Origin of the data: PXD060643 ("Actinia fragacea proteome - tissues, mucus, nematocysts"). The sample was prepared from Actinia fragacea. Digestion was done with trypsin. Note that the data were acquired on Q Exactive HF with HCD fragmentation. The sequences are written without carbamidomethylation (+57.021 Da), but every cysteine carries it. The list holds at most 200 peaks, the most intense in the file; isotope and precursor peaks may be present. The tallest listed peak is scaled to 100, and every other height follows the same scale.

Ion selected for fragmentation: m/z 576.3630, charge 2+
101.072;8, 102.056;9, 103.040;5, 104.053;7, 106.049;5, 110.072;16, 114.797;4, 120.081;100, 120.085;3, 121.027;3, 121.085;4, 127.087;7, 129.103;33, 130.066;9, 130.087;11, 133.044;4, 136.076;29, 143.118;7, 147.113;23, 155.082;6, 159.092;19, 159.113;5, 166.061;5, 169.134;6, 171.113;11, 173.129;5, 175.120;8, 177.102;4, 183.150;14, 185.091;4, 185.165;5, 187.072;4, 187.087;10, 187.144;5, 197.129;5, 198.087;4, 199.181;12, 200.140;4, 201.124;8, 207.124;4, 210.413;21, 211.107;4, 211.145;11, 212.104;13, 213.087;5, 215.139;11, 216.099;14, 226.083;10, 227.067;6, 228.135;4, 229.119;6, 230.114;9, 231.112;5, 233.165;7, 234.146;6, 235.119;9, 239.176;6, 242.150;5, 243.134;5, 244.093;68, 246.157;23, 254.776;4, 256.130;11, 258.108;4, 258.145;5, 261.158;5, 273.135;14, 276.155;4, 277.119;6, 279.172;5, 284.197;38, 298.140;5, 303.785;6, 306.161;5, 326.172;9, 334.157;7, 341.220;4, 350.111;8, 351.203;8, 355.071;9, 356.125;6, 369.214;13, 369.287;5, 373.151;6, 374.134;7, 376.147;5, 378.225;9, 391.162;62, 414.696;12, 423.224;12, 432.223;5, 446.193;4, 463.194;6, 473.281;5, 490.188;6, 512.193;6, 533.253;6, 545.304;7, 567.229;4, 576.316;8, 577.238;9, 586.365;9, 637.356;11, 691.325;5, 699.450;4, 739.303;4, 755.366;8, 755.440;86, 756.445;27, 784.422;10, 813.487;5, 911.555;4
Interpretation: LGLIPIIADAR (prob. 0.99)
Modifications: none
Precursor error: +3.5 ppm
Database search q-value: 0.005
Protein match: DNA-directed RNA polymerases I and III subunit RPAC1 (LOC116308735, A0A6P8JFD7)
Neutral mass: 1150.711 Da
Stretches of unproven order: L1-G2, P5-I6, A8-D9
Fragment assignments:
m/z 175.120: y1+
m/z 246.157: y2+
m/z 432.223: y4+
m/z 545.304: y5+
m/z 755.440: y7+
m/z 378.225: y7++
m/z 171.113: b2+
m/z 284.197: b3+
m/z 143.118: a2+
m/z 756.445: y7+ 13C